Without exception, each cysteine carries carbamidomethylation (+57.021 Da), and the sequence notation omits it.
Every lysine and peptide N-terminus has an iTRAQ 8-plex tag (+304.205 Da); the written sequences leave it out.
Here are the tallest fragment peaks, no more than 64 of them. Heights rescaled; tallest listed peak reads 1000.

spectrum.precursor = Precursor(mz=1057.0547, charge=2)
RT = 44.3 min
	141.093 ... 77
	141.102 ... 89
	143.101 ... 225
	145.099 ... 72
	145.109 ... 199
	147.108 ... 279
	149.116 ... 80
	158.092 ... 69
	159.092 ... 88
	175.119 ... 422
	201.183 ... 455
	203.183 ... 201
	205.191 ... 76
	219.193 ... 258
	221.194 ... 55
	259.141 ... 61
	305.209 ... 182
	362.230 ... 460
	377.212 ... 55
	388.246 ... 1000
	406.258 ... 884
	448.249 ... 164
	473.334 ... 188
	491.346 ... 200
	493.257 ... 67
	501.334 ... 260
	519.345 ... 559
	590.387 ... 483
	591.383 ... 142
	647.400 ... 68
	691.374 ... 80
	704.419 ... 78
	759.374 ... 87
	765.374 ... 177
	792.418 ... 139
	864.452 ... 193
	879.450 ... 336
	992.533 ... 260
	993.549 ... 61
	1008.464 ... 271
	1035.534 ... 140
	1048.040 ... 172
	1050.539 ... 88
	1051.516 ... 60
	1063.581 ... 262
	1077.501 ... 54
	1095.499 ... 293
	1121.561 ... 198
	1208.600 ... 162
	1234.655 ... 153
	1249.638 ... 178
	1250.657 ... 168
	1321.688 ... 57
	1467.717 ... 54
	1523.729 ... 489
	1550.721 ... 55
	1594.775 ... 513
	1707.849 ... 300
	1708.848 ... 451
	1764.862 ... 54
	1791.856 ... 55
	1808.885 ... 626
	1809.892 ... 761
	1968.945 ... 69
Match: TIAGGCWAISTTAAATTR
Reliability: 99%
Other possibilities: nothing close
Precursor error: +0.4 ppm
Bonds covered: 14 of 17
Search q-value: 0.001
Protein match: Ribosomal protein L37a (PCOR1329_LOCUS35544, A0ABN9TIA8)
Order taken from the database: T12-A14
Fragment matches:
158.092	y1-NH3
159.092	W immonium
175.119	y1
259.141	y2-NH3
305.209	tag ion
377.212	y3
406.258	b1
448.249	y4
491.346	a2
501.334	b2-H2O
519.345	b2
590.387	b3
647.400	b4
691.374	y7
704.419	b5
792.418	y8
864.452	b6
879.450	y9
992.533	y10
1048.040	parent-H2O 2+
1050.539	b7
1063.581	y11
1121.561	b8
1234.655	b9
1249.638	y12
1321.688	b10
1523.729	y15
1594.775	y16
1707.849	y17
1708.848	y17 isotope

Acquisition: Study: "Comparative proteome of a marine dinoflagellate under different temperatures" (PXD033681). The origin of the sample is Prorocentrum donghaiense. Experimental condition: material: cells; medium: K medium in filtered seawater (30 psu); itraq mix: 19, 22, 25 and 28 °C, two biological replicates each. Digested with trypsin. Acquisition: HCD on Q Exactive.